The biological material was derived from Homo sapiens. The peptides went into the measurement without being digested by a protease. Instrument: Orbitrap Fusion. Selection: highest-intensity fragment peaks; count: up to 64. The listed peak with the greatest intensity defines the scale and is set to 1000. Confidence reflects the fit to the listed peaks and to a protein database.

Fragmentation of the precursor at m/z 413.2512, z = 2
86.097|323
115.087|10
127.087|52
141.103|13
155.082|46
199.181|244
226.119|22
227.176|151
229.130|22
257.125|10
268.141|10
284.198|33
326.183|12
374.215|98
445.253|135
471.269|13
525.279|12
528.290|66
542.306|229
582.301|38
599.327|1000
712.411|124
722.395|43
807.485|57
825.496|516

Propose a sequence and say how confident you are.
{"LLGPAGARA": 0.95, "ILGAGARAP": 0.05}
Different peptides fit this precursor.

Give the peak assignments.
599.33 y7 | 825.50 prec | 86.10 L/I immonium | 199.18 a2 | 542.31 y6 | 227.18 b2 | 445.25 y5 | 712.41 y8 | 374.22 y4 | 127.09 internal GP-CO | 155.08 internal GP | 582.30 y7-NH3 | 284.20 b3 | 226.12 internal GPA | 229.13 y2-NH3 | 525.28 y6-NH3

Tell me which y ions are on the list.
y4, y5, y6, y7 and y8.

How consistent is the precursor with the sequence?
The m/z should be 413.2507 in theory, so the error is +1.2 ppm.